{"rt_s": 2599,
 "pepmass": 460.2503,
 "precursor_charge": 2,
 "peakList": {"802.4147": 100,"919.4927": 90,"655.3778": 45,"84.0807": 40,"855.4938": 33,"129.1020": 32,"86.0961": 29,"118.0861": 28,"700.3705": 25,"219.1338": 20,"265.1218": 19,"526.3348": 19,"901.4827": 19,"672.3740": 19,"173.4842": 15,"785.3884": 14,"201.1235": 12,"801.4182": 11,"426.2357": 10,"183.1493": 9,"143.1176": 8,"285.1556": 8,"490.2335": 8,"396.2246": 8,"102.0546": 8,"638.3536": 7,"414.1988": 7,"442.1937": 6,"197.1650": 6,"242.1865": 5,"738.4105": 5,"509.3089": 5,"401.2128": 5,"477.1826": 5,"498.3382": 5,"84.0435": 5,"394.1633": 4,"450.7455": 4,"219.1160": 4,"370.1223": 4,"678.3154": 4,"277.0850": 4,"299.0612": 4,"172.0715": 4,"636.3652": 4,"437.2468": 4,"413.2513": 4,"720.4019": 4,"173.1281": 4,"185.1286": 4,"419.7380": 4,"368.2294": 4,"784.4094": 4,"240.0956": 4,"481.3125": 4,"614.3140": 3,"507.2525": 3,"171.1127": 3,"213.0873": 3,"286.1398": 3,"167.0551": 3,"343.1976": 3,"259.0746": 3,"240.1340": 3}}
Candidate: KIGNLEM(ox)V
Est. probability: 0.99
Also possible: n/a
Calculated monoisotopic mass: 918.4845 Da
Error: +1.7 ppm
Share of listed intensity explained: 61%
Bonds covered: 5 of 7
Protein match: Histone-lysine N-methyltransferase EHMT2 (EHMT2, Q96KQ7)
Residues: 760-767
Observed mass: 918.486 Da
Fragment assignments: 802.4147 (b7+), 919.4927 (precursor+), 655.3778 (b6+), 84.0807 (immonium K-NH3), 86.0961 (immonium L/I), 118.0861 (y1+), 265.1218 (y2+), 526.3348 (b5+), 785.3884 (b7-NH3+), 201.1235 (y2-CH4SO+), 285.1556 (int. IGN), 396.2246 (b4-NH3+), 102.0546 (immonium E), 638.3536 (b6-NH3+), 414.1988 (int. GNLE), 242.1865 (b2+), 738.4105 (b7-CH4SO+), 509.3089 (b5-NH3+), 498.3382 (a5+), 84.0435 (immonium E-H2O), 394.1633 (y3+), 678.3154 (y6+), 413.2513 (b4+), 784.4094 (b7-H2O+), 614.3140 (y6-CH4SO+), 507.2525 (y4+)

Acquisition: The origin of the sample is Homo sapiens. Conditions of this sample: run type: fraction series; strain: SK-N-MC expressing HLA-A*02:01; material: cells; health: Ewing sarcoma; treatment: untreated; extract: HLA class I peptides (bb7.2 immunoprecipitation); fraction: 1. No enzymatic digestion preceded the measurement of these peptides. Instrument | Orbitrap Fusion.